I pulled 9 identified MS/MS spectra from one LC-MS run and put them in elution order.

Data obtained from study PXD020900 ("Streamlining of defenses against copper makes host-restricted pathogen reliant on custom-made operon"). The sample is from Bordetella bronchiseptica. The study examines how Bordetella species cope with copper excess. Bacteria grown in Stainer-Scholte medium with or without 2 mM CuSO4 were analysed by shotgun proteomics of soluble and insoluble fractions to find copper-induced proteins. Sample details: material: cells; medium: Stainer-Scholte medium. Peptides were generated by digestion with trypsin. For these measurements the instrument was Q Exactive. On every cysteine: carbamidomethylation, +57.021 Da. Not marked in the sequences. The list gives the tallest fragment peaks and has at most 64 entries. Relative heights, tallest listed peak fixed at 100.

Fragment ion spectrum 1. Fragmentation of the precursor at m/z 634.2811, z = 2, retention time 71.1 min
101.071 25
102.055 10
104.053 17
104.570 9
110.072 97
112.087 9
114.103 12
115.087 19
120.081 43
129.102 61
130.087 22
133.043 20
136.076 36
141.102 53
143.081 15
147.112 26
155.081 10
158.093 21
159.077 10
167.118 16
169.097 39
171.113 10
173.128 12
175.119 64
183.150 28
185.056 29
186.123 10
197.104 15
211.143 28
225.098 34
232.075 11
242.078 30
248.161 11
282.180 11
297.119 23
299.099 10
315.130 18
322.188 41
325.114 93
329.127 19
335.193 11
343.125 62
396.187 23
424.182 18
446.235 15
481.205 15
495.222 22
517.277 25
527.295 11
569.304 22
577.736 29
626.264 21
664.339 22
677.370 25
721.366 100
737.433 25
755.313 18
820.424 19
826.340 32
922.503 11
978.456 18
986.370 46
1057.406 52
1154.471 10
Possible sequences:
1. LPACAEMCSTK [90%]
Explained peaks:
101.071 25 none
102.055 10 imm. E
104.053 17 imm. M
104.570 9 none
110.072 97 none
112.087 9 none
114.103 12 none
115.087 19 none
120.081 43 none
129.102 61 y1-H2O
130.087 22 y1-NH3
133.043 20 imm. C(cam)
136.076 36 none
141.102 53 none
143.081 15 none
147.112 26 y1
155.081 10 none
158.093 21 none
159.077 10 none
167.118 16 none
169.097 39 none
171.113 10 none
173.128 12 none
175.119 64 none
183.150 28 a2
185.056 29 none
186.123 10 none
197.104 15 none
211.143 28 b2
225.098 34 none
232.075 11 none
242.078 30 none
248.161 11 y2
282.180 11 b3
297.119 23 none
299.099 10 none
315.130 18 none
322.188 41 none
325.114 93 none
329.127 19 int PAC
335.193 11 y3
343.125 62 none
396.187 23 none
424.182 18 none
446.235 15 none
481.205 15 none
495.222 22 y4
517.277 25 none
527.295 11 none
569.304 22 none
577.736 29 y10^2
626.264 21 y5
664.339 22 none
677.370 25 none
721.366 100 none
737.433 25 none
755.313 18 y6
820.424 19 none
826.340 32 y7
922.503 11 none
978.456 18 none
986.370 46 y8
1057.406 52 y9
1154.471 10 y10

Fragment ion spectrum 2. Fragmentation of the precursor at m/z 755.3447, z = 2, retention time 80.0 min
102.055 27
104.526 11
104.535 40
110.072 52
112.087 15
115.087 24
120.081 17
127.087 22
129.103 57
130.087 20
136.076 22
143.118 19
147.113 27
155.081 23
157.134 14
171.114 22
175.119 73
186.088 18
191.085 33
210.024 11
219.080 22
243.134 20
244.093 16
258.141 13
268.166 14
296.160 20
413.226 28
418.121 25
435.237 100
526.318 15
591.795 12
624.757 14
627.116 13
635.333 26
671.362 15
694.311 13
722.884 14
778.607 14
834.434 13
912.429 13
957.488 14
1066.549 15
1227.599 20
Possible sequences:
1. M[+15.9949]ASGTDLM[+15.9949]HVPYR [90%]
Explained peaks:
102.055 27 none
104.526 11 none
104.535 40 none
110.072 52 imm. H
112.087 15 imm. R-NH3
115.087 24 none
120.081 17 none
127.087 22 none
129.103 57 none
130.087 20 none
136.076 22 imm. Y
143.118 19 none
147.113 27 none
155.081 23 b2-CH4SO
157.134 14 none
171.114 22 none
175.119 73 y1
186.088 18 none
191.085 33 a2
210.024 11 none
219.080 22 b2
243.134 20 none
244.093 16 none
258.141 13 none
268.166 14 none
296.160 20 none
413.226 28 none
418.121 25 none
435.237 100 y3
526.318 15 none
591.795 12 none
624.757 14 none
627.116 13 none
635.333 26 none
671.362 15 y5
694.311 13 none
722.884 14 none
778.607 14 none
834.434 13 none
912.429 13 none
957.488 14 none
1066.549 15 none
1227.599 20 none

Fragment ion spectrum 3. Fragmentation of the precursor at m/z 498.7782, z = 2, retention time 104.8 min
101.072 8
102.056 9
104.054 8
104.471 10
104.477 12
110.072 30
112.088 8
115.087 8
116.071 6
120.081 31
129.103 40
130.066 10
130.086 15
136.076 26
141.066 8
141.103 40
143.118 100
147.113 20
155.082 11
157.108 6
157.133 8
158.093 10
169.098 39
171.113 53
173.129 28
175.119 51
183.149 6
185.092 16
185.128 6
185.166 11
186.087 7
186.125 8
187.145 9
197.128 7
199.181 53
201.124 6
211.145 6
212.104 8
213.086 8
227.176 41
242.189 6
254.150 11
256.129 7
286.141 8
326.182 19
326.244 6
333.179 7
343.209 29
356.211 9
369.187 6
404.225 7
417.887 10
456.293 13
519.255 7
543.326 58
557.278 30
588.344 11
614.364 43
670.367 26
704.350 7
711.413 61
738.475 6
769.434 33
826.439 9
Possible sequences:
1. GLDPASLPAR [99%]
Explained peaks:
101.072 8 none
102.056 9 none
104.054 8 none
104.471 10 none
104.477 12 none
110.072 30 none
112.088 8 imm. R-NH3
115.087 8 none
116.071 6 none
120.081 31 none
129.103 40 none
130.066 10 none
130.086 15 none
136.076 26 none
141.066 8 none
141.103 40 none
143.118 100 a2
147.113 20 none
155.082 11 none
157.108 6 y1-H2O
157.133 8 none
158.093 10 y1-NH3
169.098 39 none
171.113 53 b2
173.129 28 none
175.119 51 y1
183.149 6 none
185.092 16 none
185.128 6 none
185.166 11 none
186.087 7 none
186.125 8 none
187.145 9 none
197.128 7 none
199.181 53 none
201.124 6 none
211.145 6 none
212.104 8 none
213.086 8 none
227.176 41 none
242.189 6 none
254.150 11 none
256.129 7 int PAS
286.141 8 b3
326.182 19 y3-NH3
326.244 6 none
333.179 7 none
343.209 29 y3
356.211 9 y7^2
369.187 6 none
404.225 7 none
417.887 10 none
456.293 13 y4
519.255 7 none
543.326 58 y5
557.278 30 none
588.344 11 none
614.364 43 y6
670.367 26 none
704.350 7 none
711.413 61 y7
738.475 6 none
769.434 33 none
826.439 9 y8
Probable co-eluting peptide: IIVLGGGPNR (2+, m/z 498.30): b2 (227.176), b3 (326.244), y6 (557.278), y7 (670.367), y8 (769.434)

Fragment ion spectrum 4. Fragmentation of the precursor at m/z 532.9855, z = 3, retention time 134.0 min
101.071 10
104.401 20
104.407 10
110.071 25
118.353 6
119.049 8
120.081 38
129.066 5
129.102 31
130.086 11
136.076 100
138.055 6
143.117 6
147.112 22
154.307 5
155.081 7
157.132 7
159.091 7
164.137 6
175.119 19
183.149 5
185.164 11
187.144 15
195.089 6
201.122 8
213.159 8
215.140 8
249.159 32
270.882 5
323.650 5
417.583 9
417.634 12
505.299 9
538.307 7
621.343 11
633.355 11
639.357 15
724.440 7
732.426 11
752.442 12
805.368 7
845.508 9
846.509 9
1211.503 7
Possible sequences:
1. GRGPVATILVQSGTLK [90%]
Explained peaks:
101.071 10 imm. Q
104.401 20 none
104.407 10 none
110.071 25 none
118.353 6 none
119.049 8 none
120.081 38 none
129.066 5 none
129.102 31 y1-H2O
130.086 11 y1-NH3
136.076 100 none
138.055 6 none
143.117 6 none
147.112 22 y1
154.307 5 none
155.081 7 none
157.132 7 none
159.091 7 none
164.137 6 none
175.119 19 none
183.149 5 none
185.164 11 none
187.144 15 none
195.089 6 none
201.122 8 y4-NH3^2
213.159 8 none
215.140 8 none
249.159 32 none
270.882 5 none
323.650 5 none
417.583 9 none
417.634 12 none
505.299 9 y5
538.307 7 b6
621.343 11 b7-H2O
633.355 11 y6
639.357 15 b7
724.440 7 none
732.426 11 y7
752.442 12 b8
805.368 7 none
845.508 9 y8
846.509 9 y8+i
1211.503 7 none

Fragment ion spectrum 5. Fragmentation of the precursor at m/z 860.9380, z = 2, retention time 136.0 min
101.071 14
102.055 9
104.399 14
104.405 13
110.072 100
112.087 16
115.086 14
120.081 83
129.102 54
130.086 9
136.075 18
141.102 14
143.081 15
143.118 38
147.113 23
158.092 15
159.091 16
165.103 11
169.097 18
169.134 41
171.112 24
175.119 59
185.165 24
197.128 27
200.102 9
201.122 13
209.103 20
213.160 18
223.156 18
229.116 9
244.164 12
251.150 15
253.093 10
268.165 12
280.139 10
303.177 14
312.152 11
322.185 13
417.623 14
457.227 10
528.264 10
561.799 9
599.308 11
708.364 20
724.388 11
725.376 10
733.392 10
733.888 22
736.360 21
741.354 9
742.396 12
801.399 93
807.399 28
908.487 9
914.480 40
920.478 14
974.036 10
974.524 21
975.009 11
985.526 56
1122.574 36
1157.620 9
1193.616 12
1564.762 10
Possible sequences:
1. VIEDAAHALPASWQGR [98%]
Explained peaks:
101.071 14 imm. Q
102.055 9 imm. E
104.399 14 none
104.405 13 none
110.072 100 imm. H
112.087 16 imm. R-NH3
115.086 14 int AA-CO
120.081 83 none
129.102 54 none
130.086 9 none
136.075 18 none
141.102 14 int PA-CO
143.081 15 int AA
143.118 38 none
147.113 23 none
158.092 15 y1-NH3
159.091 16 imm. W
165.103 11 none
169.097 18 int PA
169.134 41 none
171.112 24 none
175.119 59 y1
185.165 24 a2
197.128 27 none
200.102 9 none
201.122 13 none
209.103 20 int AH
213.160 18 b2
223.156 18 none
229.116 9 none
244.164 12 none
251.150 15 none
253.093 10 none
268.165 12 none
280.139 10 int AAH
303.177 14 none
312.152 11 none
322.185 13 int HAL
417.623 14 none
457.227 10 b4
528.264 10 b5
561.799 9 y10^2
599.308 11 b6
708.364 20 a7
724.388 11 none
725.376 10 none
733.392 10 none
733.888 22 none
736.360 21 b7
741.354 9 none
742.396 12 none
801.399 93 y7
807.399 28 b8
908.487 9 none
914.480 40 y8
920.478 14 b9
974.036 10 none
974.524 21 none
975.009 11 none
985.526 56 y9
1122.574 36 y10
1157.620 9 none
1193.616 12 y11
1564.762 10 none

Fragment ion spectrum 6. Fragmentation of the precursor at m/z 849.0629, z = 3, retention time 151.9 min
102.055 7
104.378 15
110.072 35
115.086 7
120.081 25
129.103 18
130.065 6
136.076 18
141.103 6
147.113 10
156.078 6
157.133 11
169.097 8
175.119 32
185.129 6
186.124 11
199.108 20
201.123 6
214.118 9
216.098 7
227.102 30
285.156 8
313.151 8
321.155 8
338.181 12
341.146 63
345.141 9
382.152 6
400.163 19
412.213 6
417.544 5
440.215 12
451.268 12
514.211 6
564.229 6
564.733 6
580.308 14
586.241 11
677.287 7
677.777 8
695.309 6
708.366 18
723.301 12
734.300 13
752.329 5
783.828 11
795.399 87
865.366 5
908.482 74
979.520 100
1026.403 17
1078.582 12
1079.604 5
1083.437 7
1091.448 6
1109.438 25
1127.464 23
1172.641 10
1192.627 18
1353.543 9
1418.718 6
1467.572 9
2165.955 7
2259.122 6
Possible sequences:
1. FDHWHSTDTPENVALSQEIYR [99%]
Explained peaks:
102.055 7 imm. E
104.378 15 none
110.072 35 imm. H
115.086 7 none
120.081 25 imm. F
129.103 18 none
130.065 6 none
136.076 18 imm. Y
141.103 6 none
147.113 10 none
156.078 6 none
157.133 11 int AL-CO
169.097 8 none
175.119 32 y1
185.129 6 int AL
186.124 11 int NV-CO
199.108 20 int TP
201.123 6 int LS
214.118 9 int NV
216.098 7 int SQ
227.102 30 int PE
285.156 8 int NVA
313.151 8 none
321.155 8 y2-NH3
338.181 12 y2
341.146 63 int PEN
345.141 9 int SQE
382.152 6 b3-H2O
400.163 19 b3
412.213 6 none
417.544 5 none
440.215 12 int PENV
451.268 12 y3
514.211 6 none
564.229 6 b9^2
564.733 6 b9^2+i
580.308 14 y4
586.241 11 b4
677.287 7 b11^2
677.777 8 none
695.309 6 a5
708.366 18 y5
723.301 12 b5
734.300 13 b12^2
752.329 5 none
783.828 11 b13^2
795.399 87 y6
865.366 5 none
908.482 74 y7
979.520 100 y8
1026.403 17 b8
1078.582 12 y9
1079.604 5 none
1083.437 7 none
1091.448 6 none
1109.438 25 b9-H2O
1127.464 23 b9
1172.641 10 none
1192.627 18 y10
1353.543 9 b11
1418.718 6 y12
1467.572 9 b12
2165.955 7 none
2259.122 6 none

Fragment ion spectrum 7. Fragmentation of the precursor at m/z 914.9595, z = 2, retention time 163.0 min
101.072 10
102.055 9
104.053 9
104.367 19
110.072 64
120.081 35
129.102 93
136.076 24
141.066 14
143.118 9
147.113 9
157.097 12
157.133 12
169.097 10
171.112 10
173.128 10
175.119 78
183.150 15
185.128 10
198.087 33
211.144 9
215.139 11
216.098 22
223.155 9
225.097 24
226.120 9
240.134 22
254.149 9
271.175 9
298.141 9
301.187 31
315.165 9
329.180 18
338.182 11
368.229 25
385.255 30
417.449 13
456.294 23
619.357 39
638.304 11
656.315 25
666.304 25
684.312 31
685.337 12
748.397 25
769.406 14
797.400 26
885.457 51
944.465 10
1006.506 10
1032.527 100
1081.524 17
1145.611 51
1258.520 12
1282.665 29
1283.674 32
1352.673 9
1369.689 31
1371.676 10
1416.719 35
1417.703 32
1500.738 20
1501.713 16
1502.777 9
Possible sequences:
1. GTGLMSHIFHEYAPLR [99%]
Explained peaks:
101.072 10 none
102.055 9 imm. E
104.053 9 imm. M
104.367 19 none
110.072 64 imm. H
120.081 35 imm. F
129.102 93 none
136.076 24 imm. Y
141.066 14 b2-H2O
143.118 9 int GL-CO
147.113 9 none
157.097 12 none
157.133 12 none
169.097 10 int AP
171.112 10 int GL
173.128 10 none
175.119 78 y1
183.150 15 int PL-CO
185.128 10 none
198.087 33 b3-H2O
211.144 9 int PL
215.139 11 none
216.098 22 b3
223.155 9 none
225.097 24 int SH
226.120 9 none
240.134 22 none
254.149 9 none
271.175 9 y2-NH3
298.141 9 none
301.187 31 a4
315.165 9 none
329.180 18 b4
338.182 11 int SHI
368.229 25 y3-NH3
385.255 30 y3
417.449 13 none
456.294 23 y4
619.357 39 y5
638.304 11 none
656.315 25 a7
666.304 25 b7-H2O
684.312 31 b7
685.337 12 none
748.397 25 y6
769.406 14 a8
797.400 26 b8
885.457 51 y7
944.465 10 b9
1006.506 10 none
1032.527 100 y8
1081.524 17 b10
1145.611 51 y9
1258.520 12 none
1282.665 29 y10
1283.674 32 y10+i
1352.673 9 y11-NH3
1369.689 31 y11
1371.676 10 none
1416.719 35 none
1417.703 32 none
1500.738 20 y12
1501.713 16 none
1502.777 9 none

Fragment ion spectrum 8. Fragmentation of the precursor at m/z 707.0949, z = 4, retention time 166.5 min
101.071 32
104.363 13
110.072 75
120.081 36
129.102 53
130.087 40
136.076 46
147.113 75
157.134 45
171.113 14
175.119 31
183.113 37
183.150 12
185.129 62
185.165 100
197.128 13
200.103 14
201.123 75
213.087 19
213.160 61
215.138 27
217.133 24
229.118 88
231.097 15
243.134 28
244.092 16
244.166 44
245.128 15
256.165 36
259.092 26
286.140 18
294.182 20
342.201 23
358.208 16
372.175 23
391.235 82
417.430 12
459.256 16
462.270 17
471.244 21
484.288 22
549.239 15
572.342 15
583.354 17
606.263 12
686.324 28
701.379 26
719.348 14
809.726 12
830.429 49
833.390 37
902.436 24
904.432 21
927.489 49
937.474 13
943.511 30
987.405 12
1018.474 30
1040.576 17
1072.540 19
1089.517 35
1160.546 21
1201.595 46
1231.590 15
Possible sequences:
1. LDLGPDQAHIYSGQANAHFEQAAPFK [90%]
Explained peaks:
101.071 32 imm. Q
104.363 13 none
110.072 75 imm. H
120.081 36 imm. F
129.102 53 y1-H2O
130.087 40 y1-NH3
136.076 46 imm. Y
147.113 75 y1
157.134 45 none
171.113 14 none
175.119 31 none
183.113 37 none
183.150 12 none
185.129 62 none
185.165 100 none
197.128 13 none
200.103 14 none
201.123 75 a2
213.087 19 none
213.160 61 none
215.138 27 none
217.133 24 none
229.118 88 b2
231.097 15 none
243.134 28 none
244.092 16 none
244.166 44 none
245.128 15 none
256.165 36 none
259.092 26 none
286.140 18 int DLG
294.182 20 y2
342.201 23 b3
358.208 16 none
372.175 23 none
391.235 82 y3
417.430 12 none
459.256 16 none
462.270 17 y4
471.244 21 none
484.288 22 none
549.239 15 int PDQAH
572.342 15 none
583.354 17 none
606.263 12 none
686.324 28 none
701.379 26 none
719.348 14 none
809.726 12 y22^3
830.429 49 none
833.390 37 none
902.436 24 none
904.432 21 none
927.489 49 none
937.474 13 y8
943.511 30 none
987.405 12 none
1018.474 30 b19^2
1040.576 17 none
1072.540 19 none
1089.517 35 none
1160.546 21 none
1201.595 46 none
1231.590 15 none
Probable co-eluting peptide: VLEEIEEITNPK (2+, m/z 707.38): b2 (213.160), y2 (244.166), y3 (358.208), y4 (459.256), b4 (471.244), y5 (572.342), y6 (701.379), y7 (830.429), y8 (943.511), y10 (1201.595)

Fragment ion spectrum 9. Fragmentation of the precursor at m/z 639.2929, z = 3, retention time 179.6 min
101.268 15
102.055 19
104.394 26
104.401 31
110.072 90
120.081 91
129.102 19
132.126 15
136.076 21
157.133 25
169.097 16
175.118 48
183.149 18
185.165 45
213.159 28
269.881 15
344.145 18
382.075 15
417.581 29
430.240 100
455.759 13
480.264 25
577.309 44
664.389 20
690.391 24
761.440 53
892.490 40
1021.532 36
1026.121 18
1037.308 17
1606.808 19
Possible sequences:
1. DGM[+15.9949]GFSFHETTIFPGTR [90%]
Explained peaks:
101.268 15 none
102.055 19 imm. E
104.394 26 none
104.401 31 none
110.072 90 imm. H
120.081 91 imm. F
129.102 19 none
132.126 15 none
136.076 21 none
157.133 25 none
169.097 16 none
175.118 48 y1
183.149 18 none
185.165 45 none
213.159 28 none
269.881 15 none
344.145 18 none
382.075 15 none
417.581 29 none
430.240 100 y4
455.759 13 none
480.264 25 none
577.309 44 y5
664.389 20 none
690.391 24 y6
761.440 53 none
892.490 40 y8
1021.532 36 y9
1026.121 18 none
1037.308 17 none
1606.808 19 none